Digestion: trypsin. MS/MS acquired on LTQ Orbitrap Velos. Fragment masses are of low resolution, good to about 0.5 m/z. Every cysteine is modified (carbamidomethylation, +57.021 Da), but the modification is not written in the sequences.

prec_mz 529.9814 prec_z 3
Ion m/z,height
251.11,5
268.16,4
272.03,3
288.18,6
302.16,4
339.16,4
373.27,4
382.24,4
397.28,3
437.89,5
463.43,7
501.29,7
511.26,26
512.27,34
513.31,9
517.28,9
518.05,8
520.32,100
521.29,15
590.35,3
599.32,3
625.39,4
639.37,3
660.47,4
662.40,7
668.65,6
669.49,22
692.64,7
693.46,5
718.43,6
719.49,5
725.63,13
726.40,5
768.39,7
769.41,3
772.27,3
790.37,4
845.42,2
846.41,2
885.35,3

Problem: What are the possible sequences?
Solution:
1) HLAGLGLTEAIDK(+4)NK(+4) (prob. 99%)

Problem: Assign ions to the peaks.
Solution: 251.11 b2, 382.24 b8²⁺, 397.28 y3, 511.26 y9-H2O²⁺, 512.27 y4, 513.31 y4+i, 520.32 y9²⁺, 625.39 y5, 669.49 y13²⁺, 725.63 y14²⁺

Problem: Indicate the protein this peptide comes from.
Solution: Serpin H1 (SERPINH1, P50454), residues 320 to 334.

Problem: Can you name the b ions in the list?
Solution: b2 and b8.

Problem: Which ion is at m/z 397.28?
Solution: m/z: 397.28 | Ion: y3 | Description: the last 3 residues (KNK), charge 1+

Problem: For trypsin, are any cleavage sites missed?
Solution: No, none.